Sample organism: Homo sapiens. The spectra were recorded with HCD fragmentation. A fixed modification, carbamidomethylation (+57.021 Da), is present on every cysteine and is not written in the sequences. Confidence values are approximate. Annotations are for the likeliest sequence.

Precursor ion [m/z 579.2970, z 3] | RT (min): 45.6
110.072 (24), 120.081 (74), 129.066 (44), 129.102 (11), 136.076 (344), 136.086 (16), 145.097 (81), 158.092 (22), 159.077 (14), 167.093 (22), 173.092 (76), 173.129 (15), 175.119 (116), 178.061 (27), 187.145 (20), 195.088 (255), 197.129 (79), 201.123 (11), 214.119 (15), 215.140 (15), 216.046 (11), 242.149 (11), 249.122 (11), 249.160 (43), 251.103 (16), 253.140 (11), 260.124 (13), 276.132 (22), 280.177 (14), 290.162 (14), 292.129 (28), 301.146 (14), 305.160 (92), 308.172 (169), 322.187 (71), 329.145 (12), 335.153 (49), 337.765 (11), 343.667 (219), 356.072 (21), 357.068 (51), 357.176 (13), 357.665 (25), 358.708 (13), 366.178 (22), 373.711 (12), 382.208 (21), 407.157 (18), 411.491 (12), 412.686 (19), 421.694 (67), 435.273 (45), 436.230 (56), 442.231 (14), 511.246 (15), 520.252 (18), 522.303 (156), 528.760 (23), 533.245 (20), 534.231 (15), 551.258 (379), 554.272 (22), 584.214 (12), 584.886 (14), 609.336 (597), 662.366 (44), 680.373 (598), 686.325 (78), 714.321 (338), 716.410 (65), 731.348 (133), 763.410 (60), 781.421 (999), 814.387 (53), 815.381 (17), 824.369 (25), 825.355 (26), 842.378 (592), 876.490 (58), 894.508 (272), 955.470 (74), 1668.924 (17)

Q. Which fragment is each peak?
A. 110.07 is immonium H | 120.08 is immonium F | 136.08 is immonium Y | 145.10 is internal TA-CO | 158.09 is y1-NH3 | 159.08 is internal AS | 167.09 is a2 | 173.09 is internal TA | 173.13 is internal SI-CO | 175.12 is y1 | 187.15 is internal IT-CO | 195.09 is b2 | 197.13 is internal IT-H2O | 201.12 is internal SI | 215.14 is internal IT | 242.15 is internal IQ | 253.14 is y4-NH3++ | 260.12 is internal TAS | 276.13 is b5++ | 280.18 is a3 | 290.16 is b3-H2O | 292.13 is internal YQ | 305.16 is y2-NH3 | 308.17 is b3 | 322.19 is y2 | 357.18 is internal IQD | 357.67 is b6++ | 382.21 is y7-H2O++ | 407.16 is internal QDY | 412.69 is b7-H2O++ | 421.69 is b7++ | 435.27 is y3 | 436.23 is b4 | 522.30 is y4 | 528.76 is b9++ | 533.25 is b5-H2O | 534.23 is b5-NH3 | 551.26 is b5 | 609.34 is y5 | 662.37 is y6-H2O | 680.37 is y6 | 686.33 is a6 | 714.32 is b6 | 763.41 is y7-H2O | 781.42 is y7 | 814.39 is a7 | 824.37 is b7-H2O | 825.36 is b7-NH3 | 842.38 is b7 | 876.49 is y8-H2O | 894.51 is y8 | 955.47 is b8

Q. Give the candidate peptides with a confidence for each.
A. GHIQDYQITASSIFR, probability 0.99

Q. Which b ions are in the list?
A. b2, b3, b4, b5, b6, b7, b8 and b9.

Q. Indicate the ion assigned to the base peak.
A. mz=781.421; ion=y7; description=the last 7 residues (TASSIFR), charge 1+

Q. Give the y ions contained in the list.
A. y1, y2, y3, y4, y5, y6, y7 and y8.